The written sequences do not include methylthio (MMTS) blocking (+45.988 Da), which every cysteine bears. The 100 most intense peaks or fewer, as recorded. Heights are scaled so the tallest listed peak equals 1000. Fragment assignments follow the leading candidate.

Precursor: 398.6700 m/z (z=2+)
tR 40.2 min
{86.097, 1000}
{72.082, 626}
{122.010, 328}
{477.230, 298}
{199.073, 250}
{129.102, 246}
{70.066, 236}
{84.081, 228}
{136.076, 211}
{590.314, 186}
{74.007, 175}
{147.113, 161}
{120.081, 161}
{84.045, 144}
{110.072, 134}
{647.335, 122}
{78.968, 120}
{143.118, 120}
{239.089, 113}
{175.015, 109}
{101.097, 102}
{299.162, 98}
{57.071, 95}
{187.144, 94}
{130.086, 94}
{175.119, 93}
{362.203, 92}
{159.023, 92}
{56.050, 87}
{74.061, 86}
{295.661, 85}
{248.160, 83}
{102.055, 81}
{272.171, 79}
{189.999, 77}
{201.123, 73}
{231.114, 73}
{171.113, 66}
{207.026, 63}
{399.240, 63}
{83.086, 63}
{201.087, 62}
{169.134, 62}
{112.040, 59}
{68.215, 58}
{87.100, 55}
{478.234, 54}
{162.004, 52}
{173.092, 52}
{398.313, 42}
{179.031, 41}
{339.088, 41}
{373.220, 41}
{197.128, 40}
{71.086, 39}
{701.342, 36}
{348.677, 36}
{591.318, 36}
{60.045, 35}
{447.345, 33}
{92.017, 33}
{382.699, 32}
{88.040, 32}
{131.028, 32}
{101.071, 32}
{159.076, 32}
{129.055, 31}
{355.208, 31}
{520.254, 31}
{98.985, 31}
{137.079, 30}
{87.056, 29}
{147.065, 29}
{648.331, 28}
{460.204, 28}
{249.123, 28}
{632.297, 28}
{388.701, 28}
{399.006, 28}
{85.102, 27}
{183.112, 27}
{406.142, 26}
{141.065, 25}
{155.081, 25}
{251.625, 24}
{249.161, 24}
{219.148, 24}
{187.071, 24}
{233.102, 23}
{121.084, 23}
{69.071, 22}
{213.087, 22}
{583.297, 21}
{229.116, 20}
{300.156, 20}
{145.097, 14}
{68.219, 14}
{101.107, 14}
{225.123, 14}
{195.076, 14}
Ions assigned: 86.097 imm(L/I); 122.010 a(1); 477.230 y(4); 129.102 y(1)-H2O; 84.081 imm(K-NH3); 590.314 y(5); 147.113 y(1); 647.335 y(6); 130.086 y(1)-NH3; 362.203 y(3); 74.061 imm(T); 295.661 y(5)^2; 248.160 y(2); 207.026 b(2); 87.100 imm(L/I) isotope; 478.234 y(4) isotope; 179.031 a(2); 591.318 y(5) isotope; 88.040 imm(D); 87.056 imm(N); 460.204 y(4)-NH3; 249.161 y(2) isotope; 101.107 imm(K)
Candidate: CGLDNTK (99%)
Monoisotopic mass: 795.3255 Da
Mass error: -0.1 ppm
Intensity explained: 39%
Bonds covered: 6 of 6
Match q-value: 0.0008
Protein match: Cytoskeleton-associated protein 5 (CKAP5, Q14008)
Protein positions: 1946-1952
Organism: Homo sapiens
Measured neutral mass: 795.325 Da

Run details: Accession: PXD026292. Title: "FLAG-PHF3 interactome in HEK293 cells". Organism of origin: Homo sapiens. Recorded for this sample: strain: HEK293T; material: cells (anti-FLAG immunoprecipitate); time: 48 h after transfection. Proteins were proteolysed with trypsin. The mass spectrometer used was Q Exactive, with HCD as the fragmentation method.